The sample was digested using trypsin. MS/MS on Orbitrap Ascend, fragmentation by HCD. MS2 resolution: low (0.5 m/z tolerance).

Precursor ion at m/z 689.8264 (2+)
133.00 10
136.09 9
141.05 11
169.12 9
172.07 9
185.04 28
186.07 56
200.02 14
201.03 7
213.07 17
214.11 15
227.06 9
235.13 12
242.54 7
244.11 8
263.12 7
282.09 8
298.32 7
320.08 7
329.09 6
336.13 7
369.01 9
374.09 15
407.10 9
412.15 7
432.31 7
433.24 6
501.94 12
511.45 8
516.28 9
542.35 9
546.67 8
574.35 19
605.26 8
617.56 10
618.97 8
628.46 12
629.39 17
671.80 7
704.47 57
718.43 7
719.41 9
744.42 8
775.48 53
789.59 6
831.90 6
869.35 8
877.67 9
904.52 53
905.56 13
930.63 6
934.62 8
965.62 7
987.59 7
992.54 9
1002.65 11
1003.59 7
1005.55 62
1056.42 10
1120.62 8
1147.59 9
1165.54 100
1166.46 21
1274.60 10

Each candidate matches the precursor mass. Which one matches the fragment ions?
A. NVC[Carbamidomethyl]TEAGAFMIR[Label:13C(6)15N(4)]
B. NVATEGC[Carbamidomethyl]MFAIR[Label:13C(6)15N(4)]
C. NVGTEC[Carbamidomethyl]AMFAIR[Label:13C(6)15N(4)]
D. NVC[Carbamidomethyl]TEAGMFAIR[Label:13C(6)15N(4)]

NVC[Carbamidomethyl]TEAGMFAIR[Label:13C(6)15N(4)], choice D. b and y ions matched: 9 for A, 7 for B, 7 for C and 11 for D.

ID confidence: 0.99
Ions assigned:
| m/z | ion |
|---|---|
| 185.04 | y1 |
| 186.07 | a2 |
| 214.11 | b2 |
| 298.32 | y2 |
| 374.09 | b3 |
| 516.28 | y4 |
| 574.35 | y10-H2O²⁺ |
| 629.39 | y5-H2O |
| 704.47 | y6 |
| 775.48 | y7 |
| 904.52 | y8 |
| 905.56 | y8 iso1 |
| 987.59 | y9-H2O |
| 1005.55 | y9 |
| 1147.59 | y10-H2O |
| 1165.54 | y10 |
| 1166.46 | y10 iso1 |